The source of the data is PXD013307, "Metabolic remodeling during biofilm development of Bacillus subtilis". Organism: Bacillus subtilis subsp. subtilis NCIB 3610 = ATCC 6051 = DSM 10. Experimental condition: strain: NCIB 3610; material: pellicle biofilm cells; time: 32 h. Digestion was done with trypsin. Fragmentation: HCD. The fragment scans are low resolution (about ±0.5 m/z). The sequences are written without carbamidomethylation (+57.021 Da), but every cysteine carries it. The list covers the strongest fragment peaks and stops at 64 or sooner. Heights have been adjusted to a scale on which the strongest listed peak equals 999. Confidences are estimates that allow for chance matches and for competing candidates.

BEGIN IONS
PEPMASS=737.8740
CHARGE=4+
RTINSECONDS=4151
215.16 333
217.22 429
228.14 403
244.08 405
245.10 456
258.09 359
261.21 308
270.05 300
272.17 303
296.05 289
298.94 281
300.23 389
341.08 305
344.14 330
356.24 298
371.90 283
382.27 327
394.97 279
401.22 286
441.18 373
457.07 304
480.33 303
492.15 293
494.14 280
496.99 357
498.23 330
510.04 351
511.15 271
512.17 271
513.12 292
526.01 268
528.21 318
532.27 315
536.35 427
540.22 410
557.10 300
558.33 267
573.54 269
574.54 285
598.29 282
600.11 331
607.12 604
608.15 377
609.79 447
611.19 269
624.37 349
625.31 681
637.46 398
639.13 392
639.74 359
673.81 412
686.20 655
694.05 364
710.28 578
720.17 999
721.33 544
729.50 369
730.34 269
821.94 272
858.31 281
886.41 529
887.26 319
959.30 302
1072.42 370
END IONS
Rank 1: MIAFLASDEAEWITGQIIHSEGGFIRG
Assignment confidence: 90%
Also possible: none
Precursor mass error: +4.4 ppm | Share of listed intensity explained: 13%
What each peak is: {"y13^2": 686.20, "y16^2": 886.41, "b2": 245.10, "a2": 217.22, "y10": 1072.42, "y9": 959.30, "y4": 492.15}